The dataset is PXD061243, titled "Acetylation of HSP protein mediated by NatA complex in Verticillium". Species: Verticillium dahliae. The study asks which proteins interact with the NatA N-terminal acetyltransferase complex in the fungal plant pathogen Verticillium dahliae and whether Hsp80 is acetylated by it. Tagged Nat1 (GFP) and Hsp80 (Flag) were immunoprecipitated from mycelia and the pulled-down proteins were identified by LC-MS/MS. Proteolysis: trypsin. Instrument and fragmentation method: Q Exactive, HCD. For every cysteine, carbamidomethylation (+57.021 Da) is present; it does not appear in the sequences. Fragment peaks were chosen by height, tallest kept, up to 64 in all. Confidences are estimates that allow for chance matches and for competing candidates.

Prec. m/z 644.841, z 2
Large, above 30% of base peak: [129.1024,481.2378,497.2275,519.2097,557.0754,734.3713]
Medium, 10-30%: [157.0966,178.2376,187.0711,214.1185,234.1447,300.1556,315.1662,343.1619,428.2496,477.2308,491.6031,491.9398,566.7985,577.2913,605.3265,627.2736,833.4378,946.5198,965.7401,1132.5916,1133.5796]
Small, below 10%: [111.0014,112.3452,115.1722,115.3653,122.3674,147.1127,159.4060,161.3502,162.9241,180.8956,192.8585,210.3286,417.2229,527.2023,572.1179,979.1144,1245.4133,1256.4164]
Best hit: GVGELVEKNESK
Probability: 0.99
Mods: none; Formula: C54H93N15O21; Monoisotopic mass: 1287.6670 Da; Backbone bonds with an ion: 9 of 11; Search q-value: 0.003; Protein's organism: Verticillium dahliae; Peptide ends: one end was not made by the enzyme; Order not fixed by the main ion series: G1-V2, N9-E10
Annotated peaks:
* 129.1024 = a2+
* 734.3713 = y6+
* 833.4378 = y7+
* 946.5198 = y8+
* 234.1447 = y2+
* 477.2308 = y4+
* 214.1185 = b3+
* 1132.5916 = y10+
* 300.1556 = internal GEL
* 315.1662 = a4+
* 343.1619 = b4+
* 566.7985 = y10++
* 605.3265 = y5+
* 157.0966 = b2+
* 417.2229 = y7++
* 147.1127 = y1+